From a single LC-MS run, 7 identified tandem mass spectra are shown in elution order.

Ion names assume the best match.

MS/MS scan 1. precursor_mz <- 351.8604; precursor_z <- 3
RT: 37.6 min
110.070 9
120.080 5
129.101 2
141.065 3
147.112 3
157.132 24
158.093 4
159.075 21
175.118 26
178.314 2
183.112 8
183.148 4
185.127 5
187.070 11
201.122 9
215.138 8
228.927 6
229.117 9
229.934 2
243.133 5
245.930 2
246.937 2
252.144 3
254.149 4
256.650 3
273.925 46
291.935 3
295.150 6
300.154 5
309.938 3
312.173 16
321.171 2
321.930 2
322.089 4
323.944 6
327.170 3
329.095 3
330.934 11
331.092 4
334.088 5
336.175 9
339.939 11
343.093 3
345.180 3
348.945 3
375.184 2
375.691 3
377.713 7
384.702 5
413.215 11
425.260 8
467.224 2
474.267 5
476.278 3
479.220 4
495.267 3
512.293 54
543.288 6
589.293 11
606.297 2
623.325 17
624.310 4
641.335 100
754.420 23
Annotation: 110.070 is imm(H) | 157.132 is AI-28 internal | 158.093 is y1-17 | 159.075 is DA-28 internal | 175.118 is y1 | 185.127 is AI internal | 187.070 is DA internal | 201.122 is a2 | 215.138 is IE-28 internal | 229.117 is b2 | 243.133 is IE internal | 252.144 is y6(3+) | 256.650 is y4(2+) | 295.150 is y2-17 | 300.154 is b3 | 312.173 is y2 | 321.171 is y5(2+) | 377.713 is y6(2+) | 425.260 is y3 | 467.224 is ESLH internal | 495.267 is y4-17 | 512.293 is y4 | 623.325 is y5-18 | 624.310 is y5-17 | 641.335 is y5 | 754.420 is y6
Best candidate: IDAIESLHR
Confidence: confident
Could also be: none
Modifications: none
Monoisotopic mass: 1052.5615 Da
Precursor error: -2.0 ppm
Matched intensity: 64%
Precursor neutral mass: 1052.559 Da
Stretches of unproven order: I1-D2

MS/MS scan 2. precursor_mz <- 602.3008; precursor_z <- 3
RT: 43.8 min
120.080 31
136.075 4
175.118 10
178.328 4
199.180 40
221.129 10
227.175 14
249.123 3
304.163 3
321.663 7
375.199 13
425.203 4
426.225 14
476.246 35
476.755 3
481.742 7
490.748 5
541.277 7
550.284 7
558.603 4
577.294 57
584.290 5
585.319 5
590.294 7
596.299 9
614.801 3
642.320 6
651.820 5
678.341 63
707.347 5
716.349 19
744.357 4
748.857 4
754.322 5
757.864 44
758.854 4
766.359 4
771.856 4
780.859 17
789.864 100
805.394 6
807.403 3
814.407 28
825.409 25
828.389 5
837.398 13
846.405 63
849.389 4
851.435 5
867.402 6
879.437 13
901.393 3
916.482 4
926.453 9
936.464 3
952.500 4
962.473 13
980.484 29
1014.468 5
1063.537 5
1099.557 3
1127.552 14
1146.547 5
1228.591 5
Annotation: 120.080 is imm(F) | 136.075 is imm(Y) | 175.118 is y1 | 199.180 is a2 | 221.129 is TF-28 internal | 227.175 is b2 | 249.123 is TF internal | 304.163 is y2 | 321.663 is b5-17(2+) | 375.199 is y3 | 476.246 is y4 | 481.742 is b8-18(2+) | 490.748 is b8(2+) | 577.294 is y5 | 596.299 is p-18(3+) | 614.801 is b10(2+) | 642.320 is b5-17 | 651.820 is y11(2+) | 678.341 is y6 | 707.347 is b12-17(2+) | 716.349 is y12(2+) | 757.864 is y13-64(2+) | 780.859 is y13-18(2+) | 789.864 is y13(2+) | 807.403 is y7-18 | 814.407 is y14-64(2+) | 825.409 is y7 | 837.398 is y14-18(2+) | 846.405 is y14(2+) | 879.437 is b7 | 916.482 is b8-64 | 926.453 is y8 | 962.473 is b8-18 | 980.484 is b8 | 1099.557 is a9 | 1127.552 is b9 | 1146.547 is y10 | 1228.591 is b10
Best candidate: ILM[Oxidation]ERGYTFTTTAER
Confidence: confident
Could also be: none
Modifications: oxidation on M3
Monoisotopic mass: 1803.8825 Da
Precursor error: -1.1 ppm
Matched intensity: 85%
Precursor neutral mass: 1803.881 Da
Stretches of unproven order: G6-Y7

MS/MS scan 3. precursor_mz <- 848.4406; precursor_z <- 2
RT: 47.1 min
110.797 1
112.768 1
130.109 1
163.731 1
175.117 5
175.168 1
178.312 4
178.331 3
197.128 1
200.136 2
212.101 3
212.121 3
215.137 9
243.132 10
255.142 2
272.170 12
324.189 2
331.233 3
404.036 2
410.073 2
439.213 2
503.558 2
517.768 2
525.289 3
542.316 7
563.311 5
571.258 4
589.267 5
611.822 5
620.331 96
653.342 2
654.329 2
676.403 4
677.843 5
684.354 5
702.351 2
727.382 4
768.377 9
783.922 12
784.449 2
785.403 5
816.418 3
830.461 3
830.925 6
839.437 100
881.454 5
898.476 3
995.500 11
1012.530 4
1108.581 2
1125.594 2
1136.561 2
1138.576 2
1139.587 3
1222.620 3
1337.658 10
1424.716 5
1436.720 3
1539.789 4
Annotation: 175.117 is y1 | 215.137 is a2 | 243.132 is b2 | 255.142 is y2-17 | 272.170 is y2 | 324.189 is b3-18 | 439.213 is b4-18 | 525.289 is y4-17 | 542.316 is y4 | 563.311 is y9(2+) | 611.822 is y10-17(2+) | 620.331 is y10(2+) | 653.342 is y5-18 | 654.329 is y5-17 | 677.843 is y11(2+) | 684.354 is b6 | 727.382 is y12(2+) | 768.377 is y6-17 | 783.922 is y13(2+) | 785.403 is y6 | 839.437 is p-18(2+) | 881.454 is y7-17 | 898.476 is y7 | 995.500 is y8-17 | 1012.530 is y8 | 1108.581 is y9-17 | 1125.594 is y9 | 1136.561 is b10-18 | 1222.620 is y10-17 | 1337.658 is y11-17 | 1424.716 is b12 | 1436.720 is y12-17
Best candidate: ELVDNLNINENRPR
Confidence: confident
Could also be: none
Modifications: none
Monoisotopic mass: 1694.8700 Da
Precursor error: -2.0 ppm
Matched intensity: 84%
Precursor neutral mass: 1694.867 Da
Stretches of unproven order: N9-E10, N11-R12

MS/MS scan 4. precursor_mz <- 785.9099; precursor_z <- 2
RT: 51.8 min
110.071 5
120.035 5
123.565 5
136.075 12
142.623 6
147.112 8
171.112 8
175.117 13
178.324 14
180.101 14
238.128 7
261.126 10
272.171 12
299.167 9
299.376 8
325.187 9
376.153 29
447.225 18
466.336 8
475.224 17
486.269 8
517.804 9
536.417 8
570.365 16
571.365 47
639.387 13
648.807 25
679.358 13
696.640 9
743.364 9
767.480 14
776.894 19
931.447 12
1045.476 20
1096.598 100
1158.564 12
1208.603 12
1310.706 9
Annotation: 147.112 is y1 | 261.126 is b2 | 376.153 is b3 | 447.225 is a4 | 475.224 is b4 | 486.269 is y4 | 776.894 is p-18(2+) | 1096.598 is y10 | 1310.706 is y12
Best candidate: LM[Oxidation]DVPVIATEQNPK
Confidence: fairly confident
Could also be: none
Modifications: oxidation on M2
Monoisotopic mass: 1569.8072 Da
Precursor error: -1.3 ppm
Matched intensity: 38%
Precursor neutral mass: 1569.805 Da
Stretches of unproven order: L1-M2, P5-E10, Q11-P13

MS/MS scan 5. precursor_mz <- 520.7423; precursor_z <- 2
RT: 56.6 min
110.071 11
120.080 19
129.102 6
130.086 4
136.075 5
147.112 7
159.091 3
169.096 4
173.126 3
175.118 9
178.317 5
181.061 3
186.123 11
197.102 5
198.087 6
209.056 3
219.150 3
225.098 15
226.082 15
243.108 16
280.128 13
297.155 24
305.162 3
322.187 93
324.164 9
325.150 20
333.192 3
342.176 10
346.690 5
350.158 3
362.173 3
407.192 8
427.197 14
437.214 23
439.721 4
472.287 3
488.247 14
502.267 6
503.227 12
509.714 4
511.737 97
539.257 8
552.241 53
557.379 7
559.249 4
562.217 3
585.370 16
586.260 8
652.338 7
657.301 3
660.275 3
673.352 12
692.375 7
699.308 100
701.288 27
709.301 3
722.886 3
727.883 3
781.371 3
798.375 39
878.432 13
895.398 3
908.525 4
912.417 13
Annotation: 120.080 is imm(F) | 175.118 is y1 | 225.098 is b2-18 | 226.082 is b2-17 | 243.108 is b2 | 305.162 is y2-17 | 322.187 is y2 | 324.164 is b3-18 | 325.150 is b3-17 | 342.176 is b3 | 350.158 is y5(2+) | 362.173 is VFD internal | 437.214 is y3 | 511.737 is p-18(2+) | 552.241 is y4 | 586.260 is b5-18 | 699.308 is y5 | 701.288 is b6-18 | 798.375 is y6 | 895.398 is y7-17 | 912.417 is y7
Best candidate: QNVFDDFR
Confidence: confident
Could also be: none
Modifications: none
Monoisotopic mass: 1039.4723 Da
Precursor error: -2.2 ppm
Matched intensity: 67%
Precursor neutral mass: 1039.470 Da
Stretches of unproven order: none
Looks chimeric with: RTLTIPPELGYGSR (3+, m/z 520.62): 472.287 is b4 | 539.257 is y5 | 585.370 is b5 | 652.338 is y6 | 878.432 is y8

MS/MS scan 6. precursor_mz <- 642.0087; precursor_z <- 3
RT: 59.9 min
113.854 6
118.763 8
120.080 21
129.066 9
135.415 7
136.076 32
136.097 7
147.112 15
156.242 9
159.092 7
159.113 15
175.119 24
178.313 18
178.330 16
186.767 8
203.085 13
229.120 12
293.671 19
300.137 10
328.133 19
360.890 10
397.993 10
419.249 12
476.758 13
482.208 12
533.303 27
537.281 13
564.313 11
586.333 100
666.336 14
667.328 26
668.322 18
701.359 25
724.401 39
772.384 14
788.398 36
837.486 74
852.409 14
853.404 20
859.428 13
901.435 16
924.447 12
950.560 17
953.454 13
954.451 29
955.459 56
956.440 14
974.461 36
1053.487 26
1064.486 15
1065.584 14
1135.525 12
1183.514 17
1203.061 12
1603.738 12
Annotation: 175.119 is y1 | 229.120 is DL internal | 293.671 is y5(2+) | 419.249 is b7(2+) | 533.303 is b9(2+) | 586.333 is y5 | 701.359 is y6 | 724.401 is b6 | 788.398 is y7 | 837.486 is b7 | 859.428 is y8 | 950.560 is b8 | 956.440 is y9-18 | 974.461 is y9 | 1065.584 is b9
Best candidate: LPREDLLLDASDPSVQR
Confidence: confident
Could also be: none
Modifications: none
Monoisotopic mass: 1923.0062 Da
Precursor error: -1.0 ppm
Matched intensity: 43%
Precursor neutral mass: 1923.004 Da
Stretches of unproven order: L1-L6, P13-Q16

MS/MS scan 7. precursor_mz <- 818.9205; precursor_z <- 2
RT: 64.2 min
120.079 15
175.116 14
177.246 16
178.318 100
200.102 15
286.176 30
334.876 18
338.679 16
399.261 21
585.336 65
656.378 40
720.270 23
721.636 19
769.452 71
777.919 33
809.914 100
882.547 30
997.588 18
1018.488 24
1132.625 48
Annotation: 175.116 is y1 | 585.336 is y5 | 656.378 is y6 | 769.452 is y7 | 809.914 is p-18(2+) | 882.547 is y8 | 1132.625 is y10
Best candidate: QTGAM[Oxidation]SYILAPAELR
Confidence: fairly confident
Could also be: none
Modifications: oxidation on M5
Monoisotopic mass: 1635.8290 Da
Precursor error: -1.6 ppm
Matched intensity: 51%
Precursor neutral mass: 1635.826 Da
Stretches of unproven order: Q1-M5, S6-Y7, P11-L14

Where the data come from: Species listed for the study: Yarrowia lipolytica and Rhodotorula toruloides. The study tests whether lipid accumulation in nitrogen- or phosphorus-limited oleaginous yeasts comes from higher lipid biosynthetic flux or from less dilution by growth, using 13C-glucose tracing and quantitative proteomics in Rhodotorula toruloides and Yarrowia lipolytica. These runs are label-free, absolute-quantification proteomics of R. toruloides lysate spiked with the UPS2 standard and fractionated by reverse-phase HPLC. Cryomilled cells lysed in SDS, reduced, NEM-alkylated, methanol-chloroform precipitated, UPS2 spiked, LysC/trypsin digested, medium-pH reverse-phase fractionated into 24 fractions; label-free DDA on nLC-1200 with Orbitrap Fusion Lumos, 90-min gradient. Experimental condition: strain: IFO0880; material: cells; method: label-free data-dependent acquisition, Orbitrap Fusion Lumos. The proteins underwent trypsin digestion. Tandem mass spectra were obtained by HCD.